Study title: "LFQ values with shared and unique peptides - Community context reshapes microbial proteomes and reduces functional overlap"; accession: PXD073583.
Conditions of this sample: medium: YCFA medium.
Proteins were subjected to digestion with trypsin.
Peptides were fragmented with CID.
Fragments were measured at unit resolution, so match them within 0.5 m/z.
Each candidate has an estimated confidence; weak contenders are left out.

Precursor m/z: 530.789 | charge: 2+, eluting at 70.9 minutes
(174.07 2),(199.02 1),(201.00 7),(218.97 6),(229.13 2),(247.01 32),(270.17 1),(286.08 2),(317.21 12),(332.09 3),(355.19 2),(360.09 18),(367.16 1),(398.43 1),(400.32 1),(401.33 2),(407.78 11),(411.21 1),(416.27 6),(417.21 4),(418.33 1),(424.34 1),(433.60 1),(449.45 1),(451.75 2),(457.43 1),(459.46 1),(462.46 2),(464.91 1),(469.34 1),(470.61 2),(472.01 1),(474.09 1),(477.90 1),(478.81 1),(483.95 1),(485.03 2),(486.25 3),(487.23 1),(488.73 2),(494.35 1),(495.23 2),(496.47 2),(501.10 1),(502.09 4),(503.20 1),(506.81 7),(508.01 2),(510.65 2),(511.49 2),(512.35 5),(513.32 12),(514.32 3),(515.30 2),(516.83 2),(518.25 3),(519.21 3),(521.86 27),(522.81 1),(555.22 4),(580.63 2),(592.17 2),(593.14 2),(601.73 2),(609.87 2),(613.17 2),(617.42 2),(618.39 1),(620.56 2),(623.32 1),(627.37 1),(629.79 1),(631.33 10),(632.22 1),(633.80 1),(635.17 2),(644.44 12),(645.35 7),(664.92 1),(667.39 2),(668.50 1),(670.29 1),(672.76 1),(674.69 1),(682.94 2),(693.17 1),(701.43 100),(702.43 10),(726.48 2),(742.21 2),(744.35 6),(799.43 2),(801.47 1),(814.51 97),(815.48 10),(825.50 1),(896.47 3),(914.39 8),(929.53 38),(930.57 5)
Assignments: b2 at 247.01, y3 at 317.21, a3 at 332.09, b3 at 360.09, y8 2+ at 407.78, y4 at 416.27, b4 at 417.21, b4 13C at 418.33, y5-NH3 at 512.35, prec-H2O 2+ at 521.86, y6 at 644.44, y7 at 701.43, y7 13C at 702.43, b7 at 744.35, y8 at 814.51, y8 13C at 815.48, b9-H2O at 896.47, b9 at 914.39, y9 at 929.53, y9 13C at 930.57
Top hit: MDIGDIVGIK (prob. 99%)
Mods: none; Formula: C46H81N11O15S; Share of listed intensity explained: 70%; Measured neutral mass: 1059.563 Da